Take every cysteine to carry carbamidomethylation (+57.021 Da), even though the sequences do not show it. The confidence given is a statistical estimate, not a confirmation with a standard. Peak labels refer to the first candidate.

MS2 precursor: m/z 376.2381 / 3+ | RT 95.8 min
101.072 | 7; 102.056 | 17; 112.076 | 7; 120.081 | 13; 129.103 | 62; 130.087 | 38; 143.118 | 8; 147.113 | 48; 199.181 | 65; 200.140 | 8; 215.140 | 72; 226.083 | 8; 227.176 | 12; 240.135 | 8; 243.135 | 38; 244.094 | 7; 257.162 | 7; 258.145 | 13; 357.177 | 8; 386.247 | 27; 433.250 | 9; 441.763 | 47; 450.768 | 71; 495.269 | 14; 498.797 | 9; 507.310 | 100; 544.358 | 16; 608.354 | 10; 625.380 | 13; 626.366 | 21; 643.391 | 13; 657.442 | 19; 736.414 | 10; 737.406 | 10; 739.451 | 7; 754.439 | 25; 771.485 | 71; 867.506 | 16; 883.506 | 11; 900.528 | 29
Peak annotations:
* 101.072 = Imm-Q
* 102.056 = Imm-E
* 129.103 = y1-H2O+
* 130.087 = y1-NH3+
* 147.113 = y1+
* 199.181 = a2+
* 215.140 = int LE-CO
* 226.083 = int EN-H2O
* 227.176 = b2+
* 243.135 = int LE
* 244.094 = int EN
* 257.162 = y2-H2O+
* 258.145 = y2-NH3+
* 357.177 = int LEN
* 386.247 = y6++
* 441.763 = y7-H2O++
* 450.768 = y7++
* 498.797 = y8-NH3++
* 507.310 = y8++
* 544.358 = y4+
* 657.442 = y5+
* 739.451 = b6+
* 771.485 = y6+
* 883.506 = y7-NH3+
* 900.528 = y7+
Top hit: ILENLRLQK (near certain, 99%)
Formula: C50H91N15O14
Theoretical neutral mass: 1125.6870 Da
Mass error: +4.9 ppm
Explained intensity: 82%
Backbone bonds with an ion: 7 of 8
Observed mass: 1125.692 Da

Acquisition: The biological source of the sample is Homo sapiens. Recorded for this sample: material: colorectal tissue, microdissected cells (FFPE); clinical group: normal mucosa. Digest: trypsin. Peptide fragmentation: HCD.